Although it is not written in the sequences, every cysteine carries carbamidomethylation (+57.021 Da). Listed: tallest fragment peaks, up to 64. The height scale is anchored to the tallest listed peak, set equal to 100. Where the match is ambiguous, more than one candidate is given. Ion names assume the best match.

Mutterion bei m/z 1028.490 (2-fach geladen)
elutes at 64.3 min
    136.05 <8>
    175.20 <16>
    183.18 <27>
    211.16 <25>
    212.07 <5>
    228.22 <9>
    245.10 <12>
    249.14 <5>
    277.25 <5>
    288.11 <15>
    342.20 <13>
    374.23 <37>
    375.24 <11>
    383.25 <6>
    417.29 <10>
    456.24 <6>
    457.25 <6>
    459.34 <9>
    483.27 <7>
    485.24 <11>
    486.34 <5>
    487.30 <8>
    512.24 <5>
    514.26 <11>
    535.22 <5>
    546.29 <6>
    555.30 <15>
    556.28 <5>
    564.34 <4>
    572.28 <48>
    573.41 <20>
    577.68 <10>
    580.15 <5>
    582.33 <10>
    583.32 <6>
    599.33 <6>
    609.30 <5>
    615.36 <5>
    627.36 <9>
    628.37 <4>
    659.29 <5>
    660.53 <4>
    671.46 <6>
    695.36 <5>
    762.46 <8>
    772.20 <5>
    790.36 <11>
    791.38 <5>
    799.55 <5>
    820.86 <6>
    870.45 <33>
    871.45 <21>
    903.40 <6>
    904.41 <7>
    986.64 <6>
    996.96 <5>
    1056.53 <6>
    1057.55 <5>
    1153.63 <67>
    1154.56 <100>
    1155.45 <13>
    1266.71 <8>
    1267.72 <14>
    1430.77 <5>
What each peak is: y1 +R (175.20), y4 +PYH (572.28), y5 +V (671.46), y6 +Q (799.55), y7 +A (870.45), y9 +AD (1056.53), y10 +P (1153.63), y10²⁺ (577.68), y11 +L (1266.71), b3 +GDD (288.11), b4 +E (417.29), b5 +P (514.26), b6 +I (627.36), b7 +Y (790.36), b8 +L (903.40), y3-H2O (457.25), y4-NH3 (555.30), b6-H2O (609.30), a6 (599.33), a7 (762.46), Y immonium (136.05), y4-NH3 iso1 (556.28), y4 iso1 (573.41), b6 iso1 (628.37), b7 iso1 (791.38), y7 iso1 (871.45), y9 iso1 (1057.55)
Shortlist:
* GDDEPIYLPADAQVPYHR (confidence 0.99)
Modifications: none | Chemical formula: C92H134N24O30 | Bond coverage: 12 of 17 | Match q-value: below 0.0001 | Neutral mass: 2054.965 Da | Residues whose order the peaks leave open: G1-D3, A10-D11, P15-H17

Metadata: Recorded for this sample: organism: Salmonella enterica serovar Typhimurium; material: cells; medium: M9CA medium with glucose. The protease used was trypsin. Data acquired on Orbitrap Fusion Lumos. The fragment scans are low resolution (about ±0.5 m/z).